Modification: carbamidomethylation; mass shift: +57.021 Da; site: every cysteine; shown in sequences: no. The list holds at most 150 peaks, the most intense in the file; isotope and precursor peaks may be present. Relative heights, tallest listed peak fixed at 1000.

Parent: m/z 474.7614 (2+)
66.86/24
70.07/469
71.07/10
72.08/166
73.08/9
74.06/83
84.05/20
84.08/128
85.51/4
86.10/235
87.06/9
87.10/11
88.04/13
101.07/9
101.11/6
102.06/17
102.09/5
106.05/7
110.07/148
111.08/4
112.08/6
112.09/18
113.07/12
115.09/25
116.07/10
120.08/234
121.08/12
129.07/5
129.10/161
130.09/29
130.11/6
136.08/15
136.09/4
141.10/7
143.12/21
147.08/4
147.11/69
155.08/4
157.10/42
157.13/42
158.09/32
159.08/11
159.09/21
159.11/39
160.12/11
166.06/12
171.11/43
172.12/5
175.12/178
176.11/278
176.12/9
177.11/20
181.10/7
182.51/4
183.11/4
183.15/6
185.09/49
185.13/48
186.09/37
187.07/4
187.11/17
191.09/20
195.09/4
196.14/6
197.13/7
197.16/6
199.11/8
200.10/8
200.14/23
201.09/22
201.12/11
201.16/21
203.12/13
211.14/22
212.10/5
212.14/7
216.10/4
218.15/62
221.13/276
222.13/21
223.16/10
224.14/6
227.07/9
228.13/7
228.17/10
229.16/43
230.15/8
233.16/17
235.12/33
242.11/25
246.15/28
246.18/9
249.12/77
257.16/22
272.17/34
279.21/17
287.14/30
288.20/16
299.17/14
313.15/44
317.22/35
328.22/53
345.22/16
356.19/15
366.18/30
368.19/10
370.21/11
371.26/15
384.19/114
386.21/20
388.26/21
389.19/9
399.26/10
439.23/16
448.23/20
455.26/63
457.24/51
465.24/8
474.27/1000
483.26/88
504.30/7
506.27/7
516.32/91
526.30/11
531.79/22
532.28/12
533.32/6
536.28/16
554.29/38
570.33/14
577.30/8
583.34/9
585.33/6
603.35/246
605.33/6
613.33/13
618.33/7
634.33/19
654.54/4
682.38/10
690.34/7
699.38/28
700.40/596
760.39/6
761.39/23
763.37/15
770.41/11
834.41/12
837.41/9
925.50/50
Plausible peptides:
1) FTPSGAAVAK	near certain
Mods: none
Matched intensity: 49%
Bonds covered: 8 of 9
Residues the ladder does not order: F1-T2
Fragment assignments: y1 at 147.11 | y2 at 218.15 | y3 at 317.22 | y4 at 388.26 | y5 2+ at 230.15 | y6 at 516.32 | y7 at 603.35 | y8 at 700.40 | b2 at 249.12 | y1-H2O at 129.10 | y1-NH3 at 130.09 | y2-H2O at 200.14 | y2-NH3 at 201.12 | y7-H2O at 585.33 | a2 at 221.13 | internal-GA-CO at 101.07 | internal-GA at 129.07 | internal-AV-CO at 143.12 | internal-PS-CO at 157.10 | internal-AV at 171.11 | internal-TP-H2O at 181.10 | internal-PS at 185.09 | internal-TP at 199.11 | internal-GAA at 200.10 | internal-SGA at 216.10 | internal-PSG at 242.11 | internal-SGAA at 287.14 | internal-GAAV at 299.17 | internal-PSGA at 313.15 | internal-PSGAA at 384.19 | internal-PSGAAV at 483.26 | P immonium at 70.07 | V immonium at 72.08 | T immonium at 74.06 | K-NH3 immonium at 84.08 | K immonium at 101.11 | F immonium at 120.08 | P immonium isotope at 71.07 | V immonium isotope at 73.08 | F immonium isotope at 121.08 | y1-H2O isotope at 130.11 | internal-AV isotope at 172.12 | a2 isotope at 222.13

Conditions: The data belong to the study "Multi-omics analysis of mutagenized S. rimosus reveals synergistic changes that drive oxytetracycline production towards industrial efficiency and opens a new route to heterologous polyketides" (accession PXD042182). Source organism: Streptomyces rimosus subsp. rimosus. Recorded for this sample: material: cells. Peptides were produced with trypsin as the protease. These spectra were measured on Q Exactive HF. Note that fragments of known charge are reported as if singly charged.